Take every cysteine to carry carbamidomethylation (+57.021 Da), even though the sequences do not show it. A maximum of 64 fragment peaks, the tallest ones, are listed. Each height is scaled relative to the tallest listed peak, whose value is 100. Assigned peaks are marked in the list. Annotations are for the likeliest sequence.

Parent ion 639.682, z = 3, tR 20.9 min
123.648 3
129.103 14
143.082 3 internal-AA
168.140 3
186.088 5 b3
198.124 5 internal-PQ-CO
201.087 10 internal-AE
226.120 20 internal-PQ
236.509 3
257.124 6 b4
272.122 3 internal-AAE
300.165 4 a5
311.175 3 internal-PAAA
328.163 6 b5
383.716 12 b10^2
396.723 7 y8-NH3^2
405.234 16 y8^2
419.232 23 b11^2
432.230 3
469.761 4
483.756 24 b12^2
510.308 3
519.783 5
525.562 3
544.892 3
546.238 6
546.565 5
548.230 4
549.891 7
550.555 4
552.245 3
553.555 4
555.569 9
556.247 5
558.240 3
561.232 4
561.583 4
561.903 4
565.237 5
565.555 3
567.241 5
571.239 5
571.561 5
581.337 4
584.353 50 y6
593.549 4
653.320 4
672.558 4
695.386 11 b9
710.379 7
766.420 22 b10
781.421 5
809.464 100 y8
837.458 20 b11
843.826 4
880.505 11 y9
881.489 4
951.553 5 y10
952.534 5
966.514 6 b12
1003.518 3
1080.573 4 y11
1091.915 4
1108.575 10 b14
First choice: GGAAAKPAAAAEAAPQPALAGR [strong]
Modifications: none
Share of listed intensity explained: 69%
Neutral mass: 1916.024 Da
Residues whose order the peaks leave open: G1-A3, K6-A9, P15-Q16, P17-R22

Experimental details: The protease used was trypsin. The spectra come from LTQ Orbitrap Elite, and fragmentation was by HCD.